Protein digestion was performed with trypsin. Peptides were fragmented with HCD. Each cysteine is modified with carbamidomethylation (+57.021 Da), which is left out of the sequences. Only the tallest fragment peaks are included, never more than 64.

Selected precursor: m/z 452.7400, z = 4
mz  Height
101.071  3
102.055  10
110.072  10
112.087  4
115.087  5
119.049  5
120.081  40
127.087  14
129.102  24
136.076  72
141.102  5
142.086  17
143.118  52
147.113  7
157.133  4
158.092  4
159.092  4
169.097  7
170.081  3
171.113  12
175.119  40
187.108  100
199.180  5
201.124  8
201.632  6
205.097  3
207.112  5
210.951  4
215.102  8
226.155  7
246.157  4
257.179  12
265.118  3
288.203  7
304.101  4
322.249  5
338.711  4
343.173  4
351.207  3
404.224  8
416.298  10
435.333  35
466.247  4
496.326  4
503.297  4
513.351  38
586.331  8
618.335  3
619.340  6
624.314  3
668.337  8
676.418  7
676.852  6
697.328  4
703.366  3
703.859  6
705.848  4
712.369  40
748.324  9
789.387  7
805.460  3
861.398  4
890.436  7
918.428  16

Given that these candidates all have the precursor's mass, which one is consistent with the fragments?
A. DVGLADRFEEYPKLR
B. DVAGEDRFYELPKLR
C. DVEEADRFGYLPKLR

The answer is A.

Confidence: 99%
Identified fragments: 102.06 E immonium, 112.09 R-NH3 immonium, 120.08 F immonium, 136.08 Y immonium, 143.12 int. GL-CO, 158.09 y1-NH3, 171.11 int. GL, 175.12 y1, 187.11 a2, 215.10 b2, 226.16 int. PK, 257.18 y4^2, 288.20 y2, 338.71 y5^2, 343.17 int. ADR, 416.30 y3, 496.33 y4-NH3, 513.35 y4, 619.34 y9^2, 668.34 y10-NH3^2, 676.42 y5, 676.85 y10^2, 703.37 y11-H2O^2, 703.86 y11-NH3^2, 712.37 y11^2, 805.46 y6